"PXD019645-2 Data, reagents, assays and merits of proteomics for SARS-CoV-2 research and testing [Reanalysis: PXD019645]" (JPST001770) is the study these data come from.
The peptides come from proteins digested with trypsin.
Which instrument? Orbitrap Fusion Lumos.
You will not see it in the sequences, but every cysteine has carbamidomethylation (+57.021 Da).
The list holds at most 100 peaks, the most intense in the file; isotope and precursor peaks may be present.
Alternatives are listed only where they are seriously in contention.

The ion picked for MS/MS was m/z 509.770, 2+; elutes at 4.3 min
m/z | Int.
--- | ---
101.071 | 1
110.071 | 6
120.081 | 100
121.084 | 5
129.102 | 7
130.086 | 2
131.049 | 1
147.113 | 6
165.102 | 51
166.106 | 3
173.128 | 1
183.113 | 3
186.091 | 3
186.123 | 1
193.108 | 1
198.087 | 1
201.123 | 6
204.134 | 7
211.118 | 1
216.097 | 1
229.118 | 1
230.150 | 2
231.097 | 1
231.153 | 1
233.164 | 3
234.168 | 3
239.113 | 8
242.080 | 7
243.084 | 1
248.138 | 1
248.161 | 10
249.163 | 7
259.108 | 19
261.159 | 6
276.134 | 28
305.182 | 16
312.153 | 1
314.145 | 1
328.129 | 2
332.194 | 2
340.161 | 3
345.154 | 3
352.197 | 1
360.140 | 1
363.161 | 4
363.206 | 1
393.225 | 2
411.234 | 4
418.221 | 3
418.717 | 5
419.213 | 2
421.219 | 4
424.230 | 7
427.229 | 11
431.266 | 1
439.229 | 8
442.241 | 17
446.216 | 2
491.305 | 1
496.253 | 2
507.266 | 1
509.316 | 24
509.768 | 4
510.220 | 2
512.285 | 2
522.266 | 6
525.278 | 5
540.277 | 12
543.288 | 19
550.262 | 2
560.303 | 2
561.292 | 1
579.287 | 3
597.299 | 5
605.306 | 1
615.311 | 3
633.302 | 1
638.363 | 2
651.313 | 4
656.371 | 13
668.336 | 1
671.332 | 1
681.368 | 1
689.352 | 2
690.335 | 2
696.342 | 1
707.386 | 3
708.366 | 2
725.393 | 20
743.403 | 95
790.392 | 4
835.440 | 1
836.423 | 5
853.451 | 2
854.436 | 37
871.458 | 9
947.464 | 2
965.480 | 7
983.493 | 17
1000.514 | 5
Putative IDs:
  FQSLTHTGK [confident]
PTMs: none
Formula: C45H71N13O14
Theoretical neutral mass: 1017.5243 Da
Matched intensity: 65%
Measured neutral mass: 1017.525 Da
Fragment assignments: 101.07: Imm-Q, 110.07: Imm-H, 120.08: Imm-F, 121.08: Imm-F isotope, 129.10: y(1)-H2O, 130.09: y(1)-NH3, 147.11: y(1), 173.13: internal SL-CO, 183.11: internal SL-H2O, 186.12: y(2)-H2O, 198.09: internal QS-H2O, 201.12: internal SL, 204.13: y(2), 211.12: internal TH-CO, 216.10: internal QS, 239.11: internal TH, 248.14: a(2), 259.11: b(2)-NH3, 276.13: b(2), 305.18: y(3), 340.16: internal THT, 345.15: b(3)-H2O, 352.20: internal LTH, 424.23: y(4)-H2O, 427.23: y(8)-H2O^2, 439.23: internal SLTH, 442.24: y(4), 509.77: parent^2, 525.28: y(5)-H2O, 543.29: y(5), 638.36: y(6)-H2O, 656.37: y(6), 696.34: b(6)-H2O, 725.39: y(7)-H2O, 743.40: y(7), 853.45: y(8)-H2O, 854.44: y(8)-NH3, 871.46: y(8)